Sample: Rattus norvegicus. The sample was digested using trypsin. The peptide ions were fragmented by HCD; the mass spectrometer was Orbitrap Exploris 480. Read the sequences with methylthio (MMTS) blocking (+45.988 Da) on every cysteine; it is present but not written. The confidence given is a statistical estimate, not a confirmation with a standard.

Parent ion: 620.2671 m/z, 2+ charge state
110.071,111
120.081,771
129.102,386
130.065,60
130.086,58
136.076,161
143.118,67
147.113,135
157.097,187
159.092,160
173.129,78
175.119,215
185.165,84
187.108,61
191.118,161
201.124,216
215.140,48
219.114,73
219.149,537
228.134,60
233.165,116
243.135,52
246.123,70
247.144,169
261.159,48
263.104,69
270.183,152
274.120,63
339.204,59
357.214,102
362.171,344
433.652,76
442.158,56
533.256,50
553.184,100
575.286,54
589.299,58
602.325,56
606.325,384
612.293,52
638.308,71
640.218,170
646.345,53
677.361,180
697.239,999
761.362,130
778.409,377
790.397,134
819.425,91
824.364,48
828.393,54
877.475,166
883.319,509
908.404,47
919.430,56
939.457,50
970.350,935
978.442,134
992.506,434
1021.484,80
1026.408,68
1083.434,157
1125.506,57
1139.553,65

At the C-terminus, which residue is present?
R, arginine.

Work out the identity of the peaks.
129.102 = a2, 157.097 = b2, 159.092 = Imm-W, 175.119 = y1, 270.183 = b3, 339.204 = b4-H2O, 357.214 = b4, 433.652 = y8-NH3 2+, 553.184 = y5, 640.218 = y6, 697.239 = y7, 883.319 = y8, 970.350 = y9, 1083.434 = y10

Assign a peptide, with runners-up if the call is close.
GVISWGSGCGDR
Probability correct: 0.99

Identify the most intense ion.
m/z 697.239: y7, the last 7 residues (GSGCGDR), charge 1+.

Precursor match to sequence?
The error is +2.0 ppm, given a calculated m/z of 620.2659.